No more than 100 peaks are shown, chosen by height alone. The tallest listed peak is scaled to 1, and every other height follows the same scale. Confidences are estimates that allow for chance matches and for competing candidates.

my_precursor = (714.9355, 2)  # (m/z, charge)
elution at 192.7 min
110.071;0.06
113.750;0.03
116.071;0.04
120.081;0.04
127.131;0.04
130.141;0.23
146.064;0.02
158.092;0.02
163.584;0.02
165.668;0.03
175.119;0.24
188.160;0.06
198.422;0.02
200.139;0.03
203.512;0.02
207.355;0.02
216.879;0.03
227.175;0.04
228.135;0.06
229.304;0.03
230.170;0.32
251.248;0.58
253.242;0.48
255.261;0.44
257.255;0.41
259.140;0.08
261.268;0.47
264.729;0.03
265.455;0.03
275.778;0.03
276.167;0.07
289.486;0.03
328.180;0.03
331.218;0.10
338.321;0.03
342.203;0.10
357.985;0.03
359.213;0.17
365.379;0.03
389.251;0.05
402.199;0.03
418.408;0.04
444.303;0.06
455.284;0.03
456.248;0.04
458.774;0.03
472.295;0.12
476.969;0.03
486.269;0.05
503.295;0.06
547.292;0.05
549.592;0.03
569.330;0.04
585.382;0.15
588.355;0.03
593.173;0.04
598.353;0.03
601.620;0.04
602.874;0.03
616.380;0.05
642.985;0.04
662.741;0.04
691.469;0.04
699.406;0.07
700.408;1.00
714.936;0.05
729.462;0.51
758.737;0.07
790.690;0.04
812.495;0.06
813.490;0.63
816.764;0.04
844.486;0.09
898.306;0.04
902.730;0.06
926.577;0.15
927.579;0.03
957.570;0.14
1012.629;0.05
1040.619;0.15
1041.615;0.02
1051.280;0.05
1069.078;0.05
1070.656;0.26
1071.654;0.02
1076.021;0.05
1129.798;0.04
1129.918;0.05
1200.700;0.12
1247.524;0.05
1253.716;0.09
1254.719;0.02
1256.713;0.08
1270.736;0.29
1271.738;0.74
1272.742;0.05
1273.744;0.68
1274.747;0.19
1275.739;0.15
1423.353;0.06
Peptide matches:
1) (+229.16)-ELLDLINITR | confident, 99%
PTMs: a TMT 6/10/11-plex tag on the N-terminus
Chemical formula: C61[13C]4H114N15[15N]O19
Theoretical neutral mass: 1427.8551 Da
Explained intensity: 43%
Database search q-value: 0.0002
Species: Mytilus galloprovincialis
Precursor neutral mass: 1427.856 Da
Stretches of unproven order: none
Peak assignments: 127.131 reporter ion, 130.141 reporter ion, 158.092 y1-NH3, 175.119 y1, 230.170 whole tag, 259.140 y2-NH3, 276.167 y2, 331.218 a1, 342.203 int. LLD, 359.213 b1, 389.251 y3, 444.303 a2, 455.284 int. LLDL, 456.248 int. DLIN, 472.295 b2, 486.269 y4-NH3, 503.295 y4, 585.382 b3, 616.380 y5, 700.408 b4, 714.936 precursor++, 729.462 y6, 813.490 b5, 844.486 y7, 926.577 b6, 927.579 b6 13C, 957.570 y8, 1012.629 a7, 1040.619 b7, 1041.615 b7 13C, 1070.656 y9, 1071.654 y9 13C

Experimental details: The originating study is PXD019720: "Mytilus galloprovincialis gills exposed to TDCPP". Sample species: Mytilus galloprovincialis. Sample conditions: run type: fraction series; material: gills; mixed conditions: control, solvent control (acetone) and TDCPP 10 µg/L at 7 and 28 days; extract: high pH reversed-phase peptide fraction; fraction: fraction 6. The protease used was trypsin. Note that the instrument was LTQ Orbitrap Elite.